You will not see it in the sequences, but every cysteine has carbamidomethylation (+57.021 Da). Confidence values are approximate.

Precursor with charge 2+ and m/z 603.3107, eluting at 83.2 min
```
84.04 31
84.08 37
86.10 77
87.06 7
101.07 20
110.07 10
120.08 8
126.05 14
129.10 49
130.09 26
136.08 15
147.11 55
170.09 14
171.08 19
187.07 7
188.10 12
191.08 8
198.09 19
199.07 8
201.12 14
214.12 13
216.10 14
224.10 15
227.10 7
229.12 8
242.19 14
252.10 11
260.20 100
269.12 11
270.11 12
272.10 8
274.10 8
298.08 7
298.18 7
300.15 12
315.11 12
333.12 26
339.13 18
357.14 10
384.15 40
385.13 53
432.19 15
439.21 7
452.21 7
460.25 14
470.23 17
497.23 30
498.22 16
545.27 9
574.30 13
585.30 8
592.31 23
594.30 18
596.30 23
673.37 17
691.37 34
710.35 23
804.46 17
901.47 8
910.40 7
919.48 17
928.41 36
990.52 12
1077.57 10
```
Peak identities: 147.11 (y1), 260.20 (y2), 592.31 (y4), 691.37 (y5), 804.46 (y6), 919.48 (y7), 990.52 (y8), 216.10 (b2), 129.10 (y1-H2O), 130.09 (y1-NH3), 242.19 (y2-H2O), 460.25 (y3-H2O), 574.30 (y4-H2O), 901.47 (y7-H2O), 198.09 (b2-H2O), 199.07 (b2-NH3), 269.12 (b3-H2O), 270.11 (b3-NH3), 384.15 (b4-H2O), 385.13 (b4-NH3), 497.23 (b5-H2O), 596.30 (b6-H2O), 710.35 (b7-H2O), 928.41 (b8-H2O), 101.07 (a1), 188.10 (a2), 594.30 (prec-H2O 2+), 187.07 (internal AD), 201.12 (internal DI-CO), 214.12 (internal VN), 229.12 (internal DI), 274.10 (internal SAD), 300.15 (internal ADI), 333.12 (internal NW[Dioxidation]), 432.19 (internal VNW[Dioxidation]), 545.27 (internal IVNW[Dioxidation]), 84.04 (imm Q-NH3), 84.08 (imm K-NH3), 86.10 (imm L/I), 87.06 (imm N)
Top hit: QSADIVNW[Dioxidation]LK
Reliability: 0.90
Modifications: dioxidation on W8 | Molecular formula: C53H84N14O18 | Theoretical neutral mass: 1204.6088 Da | Mass error: -1.6 ppm | Matched intensity: 78% | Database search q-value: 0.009 | Protein: Protein disulfide-isomerase (MEDL_49254, A0A8S3TYR7) | Organism: Mytilus edulis | Precursor neutral mass: 1204.607 Da

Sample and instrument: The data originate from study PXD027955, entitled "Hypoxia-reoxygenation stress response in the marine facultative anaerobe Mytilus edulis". Organism of origin: Mytilus edulis. Recorded for this sample: material: digestive gland mitochondria; extract: phosphoprotein enrichment; treatment: normoxic control. Protease used: trypsin. Instrument = Q Exactive.